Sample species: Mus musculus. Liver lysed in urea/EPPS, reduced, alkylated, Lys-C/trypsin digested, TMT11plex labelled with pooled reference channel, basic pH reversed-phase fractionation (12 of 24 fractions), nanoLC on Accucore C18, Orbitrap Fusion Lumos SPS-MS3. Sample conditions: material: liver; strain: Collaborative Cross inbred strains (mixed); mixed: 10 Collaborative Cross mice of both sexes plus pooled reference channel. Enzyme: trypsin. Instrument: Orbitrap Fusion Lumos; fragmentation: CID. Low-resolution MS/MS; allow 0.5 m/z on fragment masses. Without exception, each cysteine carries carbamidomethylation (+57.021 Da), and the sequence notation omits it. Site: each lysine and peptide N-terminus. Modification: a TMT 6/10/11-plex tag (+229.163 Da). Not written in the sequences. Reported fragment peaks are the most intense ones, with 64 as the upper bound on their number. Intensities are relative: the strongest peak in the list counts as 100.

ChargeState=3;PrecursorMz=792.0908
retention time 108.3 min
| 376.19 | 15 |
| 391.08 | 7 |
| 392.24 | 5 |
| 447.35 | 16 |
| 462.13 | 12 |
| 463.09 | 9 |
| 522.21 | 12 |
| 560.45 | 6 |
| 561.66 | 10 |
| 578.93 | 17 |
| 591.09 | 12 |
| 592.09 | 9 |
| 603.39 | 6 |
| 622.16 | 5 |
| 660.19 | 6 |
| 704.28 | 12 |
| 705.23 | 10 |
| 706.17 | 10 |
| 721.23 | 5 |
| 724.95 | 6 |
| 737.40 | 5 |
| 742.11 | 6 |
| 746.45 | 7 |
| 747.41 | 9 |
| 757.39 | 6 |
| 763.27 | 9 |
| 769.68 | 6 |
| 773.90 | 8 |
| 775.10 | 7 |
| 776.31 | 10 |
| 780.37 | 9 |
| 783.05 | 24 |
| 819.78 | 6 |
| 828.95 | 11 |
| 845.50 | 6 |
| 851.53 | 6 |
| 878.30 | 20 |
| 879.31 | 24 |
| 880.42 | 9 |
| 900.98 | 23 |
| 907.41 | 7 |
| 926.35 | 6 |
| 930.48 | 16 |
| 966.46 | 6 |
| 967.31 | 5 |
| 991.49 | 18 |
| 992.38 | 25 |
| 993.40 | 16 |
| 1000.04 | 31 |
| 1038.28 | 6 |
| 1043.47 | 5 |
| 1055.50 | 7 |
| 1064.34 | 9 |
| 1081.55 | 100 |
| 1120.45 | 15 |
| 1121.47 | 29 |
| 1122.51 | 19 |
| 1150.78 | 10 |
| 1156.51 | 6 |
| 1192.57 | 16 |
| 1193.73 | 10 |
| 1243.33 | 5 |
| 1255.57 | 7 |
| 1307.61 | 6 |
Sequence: LCVEGAALIYEYCNLK
Reliability: 0.90
Formula: C101[13C]8H174N22[15N]2O30S2
Calculated monoisotopic mass: 2373.2478 Da
Mass error: +1.2 ppm
Share of listed intensity explained: 18%
Backbone bonds with an ion: 8 of 15
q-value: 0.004
Taxon: Mus musculus
Precursor neutral mass: 2373.251 Da
Annotation:
| 376.19 | 15 | = y1
| 391.08 | 7 | = unknown
| 392.24 | 5 | = unknown
| 447.35 | 16 | = unknown
| 462.13 | 12 | = unknown
| 463.09 | 9 | = unknown
| 522.21 | 12 | = b8++
| 560.45 | 6 | = unknown
| 561.66 | 10 | = unknown
| 578.93 | 17 | = b9++
| 591.09 | 12 | = unknown
| 592.09 | 9 | = unknown
| 603.39 | 6 | = y3
| 622.16 | 5 | = unknown
| 660.19 | 6 | = unknown
| 704.28 | 12 | = unknown
| 705.23 | 10 | = unknown
| 706.17 | 10 | = unknown
| 721.23 | 5 | = unknown
| 724.95 | 6 | = b11++
| 737.40 | 5 | = unknown
| 742.11 | 6 | = unknown
| 746.45 | 7 | = y4-NH3
| 747.41 | 9 | = unknown
| 757.39 | 6 | = unknown
| 763.27 | 9 | = y4
| 769.68 | 6 | = unknown
| 773.90 | 8 | = unknown
| 775.10 | 7 | = unknown
| 776.31 | 10 | = unknown
| 780.37 | 9 | = unknown
| 783.05 | 24 | = unknown
| 819.78 | 6 | = unknown
| 828.95 | 11 | = unknown
| 845.50 | 6 | = unknown
| 851.53 | 6 | = unknown
| 878.30 | 20 | = unknown
| 879.31 | 24 | = unknown
| 880.42 | 9 | = unknown
| 900.98 | 23 | = unknown
| 907.41 | 7 | = unknown
| 926.35 | 6 | = y5
| 930.48 | 16 | = b7
| 966.46 | 6 | = unknown
| 967.31 | 5 | = unknown
| 991.49 | 18 | = unknown
| 992.38 | 25 | = unknown
| 993.40 | 16 | = unknown
| 1000.04 | 31 | = b15++
| 1038.28 | 6 | = unknown
| 1043.47 | 5 | = b8
| 1055.50 | 7 | = y6
| 1064.34 | 9 | = unknown
| 1081.55 | 100 | = unknown
| 1120.45 | 15 | = unknown
| 1121.47 | 29 | = unknown
| 1122.51 | 19 | = unknown
| 1150.78 | 10 | = unknown
| 1156.51 | 6 | = b9
| 1192.57 | 16 | = unknown
| 1193.73 | 10 | = unknown
| 1243.33 | 5 | = unknown
| 1255.57 | 7 | = unknown
| 1307.61 | 6 | = unknown